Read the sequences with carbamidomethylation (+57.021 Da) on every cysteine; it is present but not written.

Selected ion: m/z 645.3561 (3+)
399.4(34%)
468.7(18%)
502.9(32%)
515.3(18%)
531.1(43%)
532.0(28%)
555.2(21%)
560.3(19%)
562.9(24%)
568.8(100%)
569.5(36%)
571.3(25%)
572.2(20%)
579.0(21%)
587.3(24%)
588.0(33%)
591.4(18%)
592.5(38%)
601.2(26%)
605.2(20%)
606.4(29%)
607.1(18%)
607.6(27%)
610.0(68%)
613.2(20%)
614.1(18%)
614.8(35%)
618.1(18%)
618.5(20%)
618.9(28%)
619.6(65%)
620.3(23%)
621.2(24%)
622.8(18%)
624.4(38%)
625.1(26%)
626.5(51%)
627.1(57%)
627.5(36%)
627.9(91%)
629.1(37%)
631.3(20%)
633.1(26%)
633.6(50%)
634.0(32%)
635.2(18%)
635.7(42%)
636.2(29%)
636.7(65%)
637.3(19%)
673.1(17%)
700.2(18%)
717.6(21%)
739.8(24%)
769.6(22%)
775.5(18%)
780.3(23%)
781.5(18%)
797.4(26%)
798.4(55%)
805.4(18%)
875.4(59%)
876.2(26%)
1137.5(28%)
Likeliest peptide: ELKWQIPEIPLNGSPGR (90%)
Mods: none
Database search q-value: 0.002
Precursor neutral mass: 1933.046 Da
Order taken from the database: E1-I6, P7-I9, N12-R17
Peak annotations: [(587.3, "y6"), (700.2, "y7"), (797.4, "y8"), (399.4, "y8^2+"), (568.8, "y11^2+"), (798.4, "b6"), (1137.5, "b9"), (618.1, "b10^2+")]

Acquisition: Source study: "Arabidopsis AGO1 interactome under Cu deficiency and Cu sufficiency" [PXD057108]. Source organism: Arabidopsis thaliana. The study searches for proteins interacting with ARGONAUTE 1 (AGO1) in Arabidopsis seedlings grown under copper deficiency or copper sufficiency. Twin-Strep-tagged AGO1 complexes from independent transgenic lines were affinity purified and identified by tandem MS, with a TST-GFP line as a control for nonspecific binding. Sample details: strain: Col-0; material: seedlings; time: 12 days growth; extract: Strep-Tactin affinity purification of TST-AGO1 complexes. Digest: trypsin. For these measurements the instrument was Orbitrap Fusion and fragmentation was done by CID. Fragment tolerance: 0.5 m/z.